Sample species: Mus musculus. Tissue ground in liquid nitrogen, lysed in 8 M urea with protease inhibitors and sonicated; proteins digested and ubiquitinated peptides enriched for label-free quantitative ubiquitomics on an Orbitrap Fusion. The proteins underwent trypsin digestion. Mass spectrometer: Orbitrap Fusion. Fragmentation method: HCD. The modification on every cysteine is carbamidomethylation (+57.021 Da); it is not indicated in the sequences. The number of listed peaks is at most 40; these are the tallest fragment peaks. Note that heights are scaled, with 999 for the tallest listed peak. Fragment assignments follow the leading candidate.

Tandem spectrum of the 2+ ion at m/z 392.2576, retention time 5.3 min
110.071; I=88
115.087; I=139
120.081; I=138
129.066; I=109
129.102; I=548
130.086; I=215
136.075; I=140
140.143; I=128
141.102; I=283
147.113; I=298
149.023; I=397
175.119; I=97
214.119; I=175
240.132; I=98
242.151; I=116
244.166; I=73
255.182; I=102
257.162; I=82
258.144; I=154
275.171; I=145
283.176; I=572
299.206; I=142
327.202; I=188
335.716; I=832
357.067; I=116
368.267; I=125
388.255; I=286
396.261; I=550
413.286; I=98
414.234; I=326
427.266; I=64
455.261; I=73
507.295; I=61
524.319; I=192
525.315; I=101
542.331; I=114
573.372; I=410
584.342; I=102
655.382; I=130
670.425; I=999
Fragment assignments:
* 147.113 = y1
* 275.171 = y2
* 388.255 = y3
* 283.176 = b3
* 396.261 = b4
* 129.102 = y1-H2O
* 130.086 = y1-NH3
* 257.162 = y2-H2O
* 258.144 = y2-NH3
* 255.182 = a3
* 368.267 = a4
Candidate peptides:
1. KGPLIQK: 0.95
Mass error: -1.0 ppm
Share of listed intensity explained: 34%
Bonds covered: 4 of 6
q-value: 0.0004
Protein: Protein lin-28 homolog B (Lin28b, Q45KJ6)
Neutral mass: 782.501 Da